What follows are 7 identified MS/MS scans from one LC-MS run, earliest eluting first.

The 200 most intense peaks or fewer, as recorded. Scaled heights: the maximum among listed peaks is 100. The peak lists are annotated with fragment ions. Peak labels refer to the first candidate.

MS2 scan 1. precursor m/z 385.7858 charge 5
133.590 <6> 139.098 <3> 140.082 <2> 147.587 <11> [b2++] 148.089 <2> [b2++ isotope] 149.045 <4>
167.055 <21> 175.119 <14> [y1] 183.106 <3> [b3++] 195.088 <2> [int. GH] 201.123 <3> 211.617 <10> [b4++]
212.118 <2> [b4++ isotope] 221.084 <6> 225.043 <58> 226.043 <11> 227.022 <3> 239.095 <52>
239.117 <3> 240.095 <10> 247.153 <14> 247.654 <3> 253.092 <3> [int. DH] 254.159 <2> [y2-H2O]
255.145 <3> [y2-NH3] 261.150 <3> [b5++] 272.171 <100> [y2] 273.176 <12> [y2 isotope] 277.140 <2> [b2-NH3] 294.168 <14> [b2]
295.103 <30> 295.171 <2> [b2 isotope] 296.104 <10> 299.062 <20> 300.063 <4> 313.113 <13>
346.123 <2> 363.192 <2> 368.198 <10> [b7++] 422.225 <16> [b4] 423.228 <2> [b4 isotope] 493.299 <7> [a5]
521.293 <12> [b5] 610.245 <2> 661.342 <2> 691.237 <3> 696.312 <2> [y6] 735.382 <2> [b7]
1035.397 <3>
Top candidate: RHAGVVDLDHEDGHDPR
Confidence: 0.99
Error: -0.5 ppm
Residues whose order the peaks leave open: R1-H2, V6-D7, L8-E11, D12-D15

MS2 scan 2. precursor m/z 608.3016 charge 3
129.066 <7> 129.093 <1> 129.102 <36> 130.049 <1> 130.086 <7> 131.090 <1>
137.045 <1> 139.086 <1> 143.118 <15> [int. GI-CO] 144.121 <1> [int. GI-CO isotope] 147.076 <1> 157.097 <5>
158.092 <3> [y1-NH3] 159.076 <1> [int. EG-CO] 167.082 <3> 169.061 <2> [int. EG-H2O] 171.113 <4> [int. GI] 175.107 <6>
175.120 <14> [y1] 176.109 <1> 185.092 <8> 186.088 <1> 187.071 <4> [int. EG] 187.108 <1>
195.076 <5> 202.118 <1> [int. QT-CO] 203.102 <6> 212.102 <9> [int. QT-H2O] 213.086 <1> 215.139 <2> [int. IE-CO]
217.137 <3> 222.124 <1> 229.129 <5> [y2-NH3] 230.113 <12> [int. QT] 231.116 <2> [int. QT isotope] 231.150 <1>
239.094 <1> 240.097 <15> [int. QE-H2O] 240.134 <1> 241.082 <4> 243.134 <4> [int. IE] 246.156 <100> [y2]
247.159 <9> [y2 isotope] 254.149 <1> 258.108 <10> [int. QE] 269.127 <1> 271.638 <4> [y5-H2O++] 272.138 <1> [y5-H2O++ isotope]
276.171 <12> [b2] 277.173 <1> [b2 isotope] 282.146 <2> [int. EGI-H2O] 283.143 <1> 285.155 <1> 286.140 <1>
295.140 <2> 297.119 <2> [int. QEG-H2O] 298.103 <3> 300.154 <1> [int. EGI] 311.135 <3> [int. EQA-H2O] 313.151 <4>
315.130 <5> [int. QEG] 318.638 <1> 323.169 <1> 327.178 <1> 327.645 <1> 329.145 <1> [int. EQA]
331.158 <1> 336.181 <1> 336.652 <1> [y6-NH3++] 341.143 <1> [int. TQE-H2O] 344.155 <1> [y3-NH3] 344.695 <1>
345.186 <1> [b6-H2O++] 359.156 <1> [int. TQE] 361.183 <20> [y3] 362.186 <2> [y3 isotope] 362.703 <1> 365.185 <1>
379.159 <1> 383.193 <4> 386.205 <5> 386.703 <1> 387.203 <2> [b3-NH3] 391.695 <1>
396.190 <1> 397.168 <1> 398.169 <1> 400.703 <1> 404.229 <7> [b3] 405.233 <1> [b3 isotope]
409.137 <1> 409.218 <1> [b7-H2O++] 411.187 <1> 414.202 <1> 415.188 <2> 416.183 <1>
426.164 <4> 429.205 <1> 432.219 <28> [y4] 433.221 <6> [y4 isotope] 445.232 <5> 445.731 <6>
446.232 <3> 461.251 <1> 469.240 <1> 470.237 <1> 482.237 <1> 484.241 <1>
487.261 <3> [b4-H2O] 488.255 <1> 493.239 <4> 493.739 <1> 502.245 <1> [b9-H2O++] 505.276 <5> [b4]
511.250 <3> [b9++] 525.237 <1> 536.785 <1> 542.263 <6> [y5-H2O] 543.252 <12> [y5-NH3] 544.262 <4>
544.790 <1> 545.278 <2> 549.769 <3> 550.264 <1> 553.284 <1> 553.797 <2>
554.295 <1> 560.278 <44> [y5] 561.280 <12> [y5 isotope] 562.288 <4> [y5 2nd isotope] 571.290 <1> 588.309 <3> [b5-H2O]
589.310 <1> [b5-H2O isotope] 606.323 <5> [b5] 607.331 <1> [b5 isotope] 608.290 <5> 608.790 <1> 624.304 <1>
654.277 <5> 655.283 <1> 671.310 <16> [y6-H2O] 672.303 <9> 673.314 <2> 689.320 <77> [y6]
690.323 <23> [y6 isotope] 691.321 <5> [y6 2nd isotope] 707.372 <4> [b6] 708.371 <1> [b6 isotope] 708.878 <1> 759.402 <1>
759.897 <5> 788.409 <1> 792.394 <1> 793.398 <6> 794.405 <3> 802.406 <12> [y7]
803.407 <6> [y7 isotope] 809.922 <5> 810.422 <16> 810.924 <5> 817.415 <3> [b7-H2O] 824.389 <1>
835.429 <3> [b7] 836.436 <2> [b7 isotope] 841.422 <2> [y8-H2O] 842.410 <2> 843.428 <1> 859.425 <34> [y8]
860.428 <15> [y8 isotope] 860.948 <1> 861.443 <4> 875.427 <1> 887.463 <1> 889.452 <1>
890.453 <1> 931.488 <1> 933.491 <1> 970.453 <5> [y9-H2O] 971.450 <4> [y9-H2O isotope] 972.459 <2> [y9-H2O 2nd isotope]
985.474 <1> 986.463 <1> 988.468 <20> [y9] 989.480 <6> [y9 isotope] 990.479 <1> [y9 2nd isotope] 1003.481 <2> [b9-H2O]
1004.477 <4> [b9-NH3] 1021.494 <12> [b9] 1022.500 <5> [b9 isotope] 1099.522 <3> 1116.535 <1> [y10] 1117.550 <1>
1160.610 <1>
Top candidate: FKQTTTQEGIEQADAR
Confidence: 0.95
Error: -1.5 ppm
Residues whose order the peaks leave open: F1-K2
Likely interfering peptide: TTTTTRPATPPANTYAR/3 at m/z 607.31, with 203.102: b2; 759.402: b7; 792.394: y7; 889.452: y8; 931.488: b9

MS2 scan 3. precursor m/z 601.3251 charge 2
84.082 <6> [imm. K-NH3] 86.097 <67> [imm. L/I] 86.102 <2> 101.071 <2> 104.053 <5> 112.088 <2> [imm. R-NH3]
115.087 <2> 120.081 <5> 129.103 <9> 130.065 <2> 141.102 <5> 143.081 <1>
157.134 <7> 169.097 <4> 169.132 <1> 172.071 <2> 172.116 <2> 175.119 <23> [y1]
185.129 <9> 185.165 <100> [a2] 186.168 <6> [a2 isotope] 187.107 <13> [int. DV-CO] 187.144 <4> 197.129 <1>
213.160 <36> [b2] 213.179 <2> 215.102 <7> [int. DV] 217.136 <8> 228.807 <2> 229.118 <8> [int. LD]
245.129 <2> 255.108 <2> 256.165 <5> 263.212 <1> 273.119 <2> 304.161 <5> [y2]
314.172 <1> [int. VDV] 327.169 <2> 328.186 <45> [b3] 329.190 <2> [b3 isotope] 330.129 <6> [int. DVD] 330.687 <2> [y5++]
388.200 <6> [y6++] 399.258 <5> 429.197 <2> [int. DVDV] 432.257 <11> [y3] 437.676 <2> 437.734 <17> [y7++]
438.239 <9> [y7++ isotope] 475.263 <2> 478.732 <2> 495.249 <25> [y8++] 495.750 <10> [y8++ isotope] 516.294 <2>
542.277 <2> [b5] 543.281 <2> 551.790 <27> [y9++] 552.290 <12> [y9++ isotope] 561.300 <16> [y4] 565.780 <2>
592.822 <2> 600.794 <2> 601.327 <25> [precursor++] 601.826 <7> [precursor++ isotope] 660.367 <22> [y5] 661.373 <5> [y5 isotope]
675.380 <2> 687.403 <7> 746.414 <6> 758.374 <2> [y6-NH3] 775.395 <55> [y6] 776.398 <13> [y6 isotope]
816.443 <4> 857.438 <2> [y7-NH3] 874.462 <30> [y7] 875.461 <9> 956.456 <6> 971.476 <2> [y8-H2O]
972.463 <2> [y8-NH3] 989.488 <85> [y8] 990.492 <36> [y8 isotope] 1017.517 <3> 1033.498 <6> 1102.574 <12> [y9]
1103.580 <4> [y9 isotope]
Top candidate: VLDVDVEKER
Confidence: 0.99
Error: +0.5 ppm
Residues whose order the peaks leave open: none
Likely interfering peptide: LAAAEASIQTAR/2 at m/z 601.33, with 185.129: b2; 256.165: b3; 475.263: y4; 675.380: y6; 746.414: y7; 875.461: y8

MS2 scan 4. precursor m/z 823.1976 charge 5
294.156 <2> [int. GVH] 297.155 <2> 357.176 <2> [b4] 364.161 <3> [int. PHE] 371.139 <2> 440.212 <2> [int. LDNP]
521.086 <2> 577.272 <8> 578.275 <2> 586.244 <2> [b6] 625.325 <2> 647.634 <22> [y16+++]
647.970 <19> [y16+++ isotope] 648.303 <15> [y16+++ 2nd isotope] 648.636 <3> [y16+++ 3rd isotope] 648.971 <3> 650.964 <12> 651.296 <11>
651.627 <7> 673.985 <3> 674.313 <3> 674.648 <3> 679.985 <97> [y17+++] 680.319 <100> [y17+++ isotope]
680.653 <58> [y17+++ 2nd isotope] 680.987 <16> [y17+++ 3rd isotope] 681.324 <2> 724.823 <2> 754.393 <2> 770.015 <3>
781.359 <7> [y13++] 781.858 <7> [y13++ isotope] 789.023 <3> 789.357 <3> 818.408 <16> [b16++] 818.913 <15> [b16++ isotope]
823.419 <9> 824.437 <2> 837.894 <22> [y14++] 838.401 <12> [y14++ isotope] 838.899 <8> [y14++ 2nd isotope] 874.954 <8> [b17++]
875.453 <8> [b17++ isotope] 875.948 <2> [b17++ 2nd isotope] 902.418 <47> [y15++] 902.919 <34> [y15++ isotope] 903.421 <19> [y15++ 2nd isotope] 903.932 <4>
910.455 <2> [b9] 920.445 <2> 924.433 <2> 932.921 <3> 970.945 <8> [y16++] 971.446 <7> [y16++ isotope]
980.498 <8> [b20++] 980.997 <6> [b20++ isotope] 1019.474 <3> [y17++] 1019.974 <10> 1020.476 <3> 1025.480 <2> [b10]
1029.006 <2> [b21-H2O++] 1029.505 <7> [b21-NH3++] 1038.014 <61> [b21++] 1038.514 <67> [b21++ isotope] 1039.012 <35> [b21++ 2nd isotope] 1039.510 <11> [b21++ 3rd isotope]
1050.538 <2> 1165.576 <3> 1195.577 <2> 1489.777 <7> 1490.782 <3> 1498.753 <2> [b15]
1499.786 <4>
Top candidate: DGALDNPKVDAVFGVHIGPGDPHELNYRPEGFYASSDR
Confidence: 0.90
Error: +1.4 ppm
Residues whose order the peaks leave open: D1-L4, D5-N6, P7-V9, A11-V15, G18-G20, N26-R38

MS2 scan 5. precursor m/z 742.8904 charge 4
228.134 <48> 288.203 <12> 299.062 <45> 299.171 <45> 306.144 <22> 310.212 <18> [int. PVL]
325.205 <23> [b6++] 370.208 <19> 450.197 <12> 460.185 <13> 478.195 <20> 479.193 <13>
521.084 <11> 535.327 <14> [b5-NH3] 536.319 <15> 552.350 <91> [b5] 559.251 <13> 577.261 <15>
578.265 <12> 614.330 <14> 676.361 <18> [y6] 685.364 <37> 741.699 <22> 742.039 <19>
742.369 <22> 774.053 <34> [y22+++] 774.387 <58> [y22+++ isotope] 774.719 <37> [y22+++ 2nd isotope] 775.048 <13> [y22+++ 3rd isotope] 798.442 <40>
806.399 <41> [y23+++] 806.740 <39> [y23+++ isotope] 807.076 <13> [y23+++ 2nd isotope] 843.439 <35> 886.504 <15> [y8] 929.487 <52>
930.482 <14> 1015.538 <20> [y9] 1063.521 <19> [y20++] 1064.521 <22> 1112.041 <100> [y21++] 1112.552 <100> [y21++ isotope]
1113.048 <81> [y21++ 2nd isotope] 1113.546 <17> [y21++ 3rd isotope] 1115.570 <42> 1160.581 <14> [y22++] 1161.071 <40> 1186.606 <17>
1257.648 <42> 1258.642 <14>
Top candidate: NKPVLPPPGGPDDGDRILDEPLTEALSR
Confidence: 0.90
Error: +0.8 ppm
Residues whose order the peaks leave open: N1-L5, G9-D19, P21-L22, T23-R28
Likely interfering peptide: VQAAWMLANPDLR/2 at m/z 742.89, with 228.134: b2; 288.203: y2; 299.171: b3; 370.208: b4; 685.364: y6; 798.442: y7; 929.487: y8; 1115.570: y9; 1186.606: y10; 1257.648: y11

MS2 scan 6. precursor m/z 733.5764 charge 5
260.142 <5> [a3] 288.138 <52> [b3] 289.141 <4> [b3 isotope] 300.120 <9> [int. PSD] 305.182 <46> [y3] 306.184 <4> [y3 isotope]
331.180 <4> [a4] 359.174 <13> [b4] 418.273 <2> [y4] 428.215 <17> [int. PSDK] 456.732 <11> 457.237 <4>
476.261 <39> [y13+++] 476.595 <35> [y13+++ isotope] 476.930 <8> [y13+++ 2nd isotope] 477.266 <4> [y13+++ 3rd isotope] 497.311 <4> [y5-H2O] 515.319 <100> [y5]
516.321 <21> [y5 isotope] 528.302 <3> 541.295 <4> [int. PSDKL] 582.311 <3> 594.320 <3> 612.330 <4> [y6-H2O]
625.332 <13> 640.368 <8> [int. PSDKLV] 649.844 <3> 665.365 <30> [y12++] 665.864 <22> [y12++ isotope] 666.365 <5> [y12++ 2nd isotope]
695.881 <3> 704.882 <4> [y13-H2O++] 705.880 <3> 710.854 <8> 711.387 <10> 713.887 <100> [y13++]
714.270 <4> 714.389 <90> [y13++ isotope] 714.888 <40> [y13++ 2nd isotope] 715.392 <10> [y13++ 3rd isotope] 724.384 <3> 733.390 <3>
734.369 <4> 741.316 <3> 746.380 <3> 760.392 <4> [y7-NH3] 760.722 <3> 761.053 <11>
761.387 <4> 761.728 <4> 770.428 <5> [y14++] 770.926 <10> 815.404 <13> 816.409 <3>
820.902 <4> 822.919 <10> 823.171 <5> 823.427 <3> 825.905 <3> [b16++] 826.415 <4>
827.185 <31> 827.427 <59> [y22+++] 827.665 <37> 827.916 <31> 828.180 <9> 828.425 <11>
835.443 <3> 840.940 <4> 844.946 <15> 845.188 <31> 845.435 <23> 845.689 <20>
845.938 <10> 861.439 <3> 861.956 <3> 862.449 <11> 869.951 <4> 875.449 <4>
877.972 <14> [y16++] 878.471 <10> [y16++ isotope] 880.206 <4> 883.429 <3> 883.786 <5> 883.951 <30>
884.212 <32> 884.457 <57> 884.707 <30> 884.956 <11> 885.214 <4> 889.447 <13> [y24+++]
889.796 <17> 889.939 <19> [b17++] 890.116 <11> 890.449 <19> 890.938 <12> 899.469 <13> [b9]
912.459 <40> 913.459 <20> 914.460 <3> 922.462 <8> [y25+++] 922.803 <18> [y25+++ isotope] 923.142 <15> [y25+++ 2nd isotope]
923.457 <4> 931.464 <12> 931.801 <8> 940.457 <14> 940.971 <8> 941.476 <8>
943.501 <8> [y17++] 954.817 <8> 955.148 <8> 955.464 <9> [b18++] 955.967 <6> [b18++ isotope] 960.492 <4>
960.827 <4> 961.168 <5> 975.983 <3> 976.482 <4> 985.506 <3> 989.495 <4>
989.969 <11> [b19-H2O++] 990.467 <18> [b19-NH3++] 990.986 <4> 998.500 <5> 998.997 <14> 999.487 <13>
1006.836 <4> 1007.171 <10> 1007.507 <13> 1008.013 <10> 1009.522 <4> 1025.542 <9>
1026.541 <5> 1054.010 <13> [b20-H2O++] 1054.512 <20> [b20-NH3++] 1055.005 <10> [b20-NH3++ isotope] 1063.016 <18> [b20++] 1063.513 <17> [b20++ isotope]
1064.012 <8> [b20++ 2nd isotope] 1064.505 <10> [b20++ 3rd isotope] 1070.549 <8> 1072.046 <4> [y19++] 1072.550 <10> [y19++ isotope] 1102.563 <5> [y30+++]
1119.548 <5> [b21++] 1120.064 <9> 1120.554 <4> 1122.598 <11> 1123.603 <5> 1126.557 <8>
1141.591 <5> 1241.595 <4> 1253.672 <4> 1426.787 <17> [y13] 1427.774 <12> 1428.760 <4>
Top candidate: MGVAPSDKLVADTVHEQMSQLPPTTRPFDPITGK
Confidence: 0.90
Error: +0.5 ppm
Residues whose order the peaks leave open: M1-V3, P5-L9, A11-D12, T13-H15, S19-Q20, P23-D29, T32-K34

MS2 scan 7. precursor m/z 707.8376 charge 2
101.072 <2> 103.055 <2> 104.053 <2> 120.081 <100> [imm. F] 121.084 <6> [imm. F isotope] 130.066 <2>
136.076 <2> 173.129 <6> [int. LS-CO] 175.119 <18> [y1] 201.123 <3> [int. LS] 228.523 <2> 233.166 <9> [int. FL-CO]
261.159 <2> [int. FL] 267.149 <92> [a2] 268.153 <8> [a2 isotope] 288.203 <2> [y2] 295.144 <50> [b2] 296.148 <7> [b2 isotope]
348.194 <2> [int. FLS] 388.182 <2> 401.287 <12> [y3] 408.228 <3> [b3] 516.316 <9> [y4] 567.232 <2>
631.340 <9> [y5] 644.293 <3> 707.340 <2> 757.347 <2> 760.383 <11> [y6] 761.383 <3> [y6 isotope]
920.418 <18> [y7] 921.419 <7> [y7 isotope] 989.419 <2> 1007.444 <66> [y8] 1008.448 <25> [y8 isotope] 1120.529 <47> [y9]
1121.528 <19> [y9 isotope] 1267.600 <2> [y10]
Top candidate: FFLSC(+57.02)EDDLLR
Confidence: 0.99
Error: +0.6 ppm
Residues whose order the peaks leave open: none

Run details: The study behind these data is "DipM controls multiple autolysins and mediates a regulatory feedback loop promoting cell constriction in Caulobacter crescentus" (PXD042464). Derived from Caulobacter vibrioides. The sample: strain: NA1000 derivative; material: cells; extract: anti-FLAG co-immunoprecipitation after formaldehyde crosslinking. Digestion protease: trypsin. Instrument used: Q Exactive Plus. Fragmentation used: HCD.